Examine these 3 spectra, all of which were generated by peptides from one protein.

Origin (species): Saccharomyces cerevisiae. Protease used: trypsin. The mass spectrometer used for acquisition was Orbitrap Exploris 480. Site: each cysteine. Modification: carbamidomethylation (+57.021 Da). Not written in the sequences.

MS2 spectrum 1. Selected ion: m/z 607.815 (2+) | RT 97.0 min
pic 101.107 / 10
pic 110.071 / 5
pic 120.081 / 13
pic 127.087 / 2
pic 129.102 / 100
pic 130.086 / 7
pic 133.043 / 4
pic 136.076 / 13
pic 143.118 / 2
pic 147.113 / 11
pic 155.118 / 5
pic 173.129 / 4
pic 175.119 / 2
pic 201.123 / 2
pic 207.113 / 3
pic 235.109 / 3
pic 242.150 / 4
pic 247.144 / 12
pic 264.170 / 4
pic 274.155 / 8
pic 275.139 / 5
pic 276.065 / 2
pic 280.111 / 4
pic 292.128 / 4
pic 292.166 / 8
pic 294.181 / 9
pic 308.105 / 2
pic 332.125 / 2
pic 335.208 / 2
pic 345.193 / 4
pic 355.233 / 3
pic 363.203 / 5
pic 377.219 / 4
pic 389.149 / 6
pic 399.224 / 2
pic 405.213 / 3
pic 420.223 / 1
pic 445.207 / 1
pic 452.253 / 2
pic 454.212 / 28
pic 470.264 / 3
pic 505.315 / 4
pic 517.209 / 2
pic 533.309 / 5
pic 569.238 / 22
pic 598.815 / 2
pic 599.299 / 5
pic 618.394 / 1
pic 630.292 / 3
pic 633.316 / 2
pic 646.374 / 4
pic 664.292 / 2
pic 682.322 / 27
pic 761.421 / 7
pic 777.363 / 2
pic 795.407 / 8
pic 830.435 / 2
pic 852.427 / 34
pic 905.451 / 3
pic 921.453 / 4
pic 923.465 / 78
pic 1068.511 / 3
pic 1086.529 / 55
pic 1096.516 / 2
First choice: KYAGILDCFK
Match confidence: 99%
Close rivals: none found
Peaks accounted for: 129.102 = y1-18 | 923.465 = y8 | 1086.529 = y9 | 852.427 = y7 | 454.212 = y3 | 682.322 = y5 | 569.238 = y4 | 120.081 = immonium F | 136.076 = immonium Y | 147.113 = y1 | 101.107 = a1 | 294.181 = y2 | 274.155 = b2-18 | 292.166 = b2 | 795.407 = y6 | 130.086 = y1-17 | 761.421 = b7 | 389.149 = int(LDC) | 599.299 = p-17^2 | 275.139 = b2-17 | 533.309 = b5 | 363.203 = b3 | 505.315 = a5 | 292.128 = int(YAG) | 280.111 = int(CF-28) | 921.453 = b8 | 345.193 = b3-18 | 242.150 = int(AGI) | 264.170 = a2 | 133.043 = immonium C(cam) | 1068.511 = b9 | 235.109 = int(YA) | 207.113 = int(YA-28) | 355.233 = int(AGIL) | 405.213 = int(YAGI) | 905.451 = y8-18 | 335.208 = a3 | 276.065 = int(DC) | 399.224 = int(GILD) | 308.105 = int(CF) | 598.815 = p-18^2 | 420.223 = b4

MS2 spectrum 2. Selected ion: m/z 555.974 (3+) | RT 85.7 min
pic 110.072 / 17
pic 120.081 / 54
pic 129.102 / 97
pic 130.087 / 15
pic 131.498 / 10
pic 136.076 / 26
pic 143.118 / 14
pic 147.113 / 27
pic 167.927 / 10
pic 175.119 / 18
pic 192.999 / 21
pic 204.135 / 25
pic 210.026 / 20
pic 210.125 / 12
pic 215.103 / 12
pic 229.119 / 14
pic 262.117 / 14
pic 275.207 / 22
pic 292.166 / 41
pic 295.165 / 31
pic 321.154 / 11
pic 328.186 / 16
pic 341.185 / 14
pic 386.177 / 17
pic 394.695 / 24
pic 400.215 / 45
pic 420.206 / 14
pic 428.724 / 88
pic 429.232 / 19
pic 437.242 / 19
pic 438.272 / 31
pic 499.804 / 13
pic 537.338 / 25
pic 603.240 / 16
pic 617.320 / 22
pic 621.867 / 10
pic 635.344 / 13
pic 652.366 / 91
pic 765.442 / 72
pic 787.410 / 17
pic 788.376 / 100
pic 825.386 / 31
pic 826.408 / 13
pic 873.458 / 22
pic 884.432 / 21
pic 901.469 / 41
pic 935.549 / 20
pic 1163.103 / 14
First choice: GGARQFNGLIDVYKK
Match confidence: 99%
Close rivals: none found
Peaks accounted for: 788.376 = b8 | 129.102 = y1-18 | 652.366 = y5 | 765.442 = y6 | 120.081 = immonium F | 292.166 = int(YK) | 901.469 = b9 | 438.272 = y3 | 147.113 = y1 | 136.076 = immonium Y | 537.338 = y4 | 394.695 = b8^2 | 275.207 = y2 | 617.320 = b6 | 884.432 = b9-17 | 935.549 = y8 | 386.177 = b8-17^2 | 328.186 = int(IDV) | 130.087 = y1-17 | 229.119 = int(ID) | 262.117 = int(FN) | 635.344 = y5-17 | 215.103 = int(DV)

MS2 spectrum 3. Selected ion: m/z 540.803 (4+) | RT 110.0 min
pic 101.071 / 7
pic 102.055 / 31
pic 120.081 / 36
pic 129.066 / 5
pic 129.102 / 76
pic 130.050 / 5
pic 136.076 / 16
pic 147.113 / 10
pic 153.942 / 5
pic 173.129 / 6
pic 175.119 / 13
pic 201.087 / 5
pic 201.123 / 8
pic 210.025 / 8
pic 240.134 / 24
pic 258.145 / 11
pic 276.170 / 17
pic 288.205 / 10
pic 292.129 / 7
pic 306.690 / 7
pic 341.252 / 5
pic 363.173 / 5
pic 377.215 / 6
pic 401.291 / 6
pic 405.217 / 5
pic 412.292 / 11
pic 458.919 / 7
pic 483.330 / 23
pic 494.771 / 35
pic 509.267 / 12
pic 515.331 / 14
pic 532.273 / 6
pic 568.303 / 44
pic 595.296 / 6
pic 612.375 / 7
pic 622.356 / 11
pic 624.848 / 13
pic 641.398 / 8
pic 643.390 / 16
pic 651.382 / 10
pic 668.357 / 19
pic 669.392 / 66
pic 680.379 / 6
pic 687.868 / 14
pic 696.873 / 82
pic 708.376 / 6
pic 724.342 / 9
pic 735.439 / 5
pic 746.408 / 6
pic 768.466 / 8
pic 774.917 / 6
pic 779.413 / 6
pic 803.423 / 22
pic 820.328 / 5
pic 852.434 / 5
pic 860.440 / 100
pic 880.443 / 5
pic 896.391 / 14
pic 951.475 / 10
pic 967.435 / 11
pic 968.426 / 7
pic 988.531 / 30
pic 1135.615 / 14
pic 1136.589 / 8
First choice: KIVAAEGVGSLFKGCGANILR
Match confidence: 99%
Close rivals: none found
Peaks accounted for: 860.440 = y8 | 696.873 = y13^2 | 669.392 = b7 | 568.303 = y10^2 | 120.081 = immonium F | 494.771 = y9^2 | 102.055 = immonium E | 988.531 = y9 | 240.134 = int(GSL-18) | 483.330 = b5 | 803.423 = y7 | 668.357 = y12^2 | 276.170 = int(FK) | 643.390 = y6 | 687.868 = y13-18^2 | 1135.615 = y10 | 515.331 = y4 | 624.848 = y11^2 | 175.119 = y1 | 258.145 = int(GSL) | 412.292 = b4 | 651.382 = b7-18 | 288.205 = y2 | 768.466 = b8 | 201.123 = int(SL) | 641.398 = a7 | 306.690 = b6^2 | 612.375 = b6 | 101.071 = int(GA-28) | 173.129 = int(SL-28) | 779.413 = b16-17^2 | 774.917 = y15^2 | 746.408 = y14^2 | 401.291 = y3 | 341.252 = b3 | 129.066 = int(GA) | 201.087 = int(AE)

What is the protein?
ADP,ATP carrier protein 2 (PET9, P18239).

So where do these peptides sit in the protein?
KYAGILDCFK (66-75), GGARQFNGLIDVYKK (165-179), KIVAAEGVGSLFKGCGANILR (274-294).

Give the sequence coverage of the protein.
14% coverage, from 46 of 318 residues.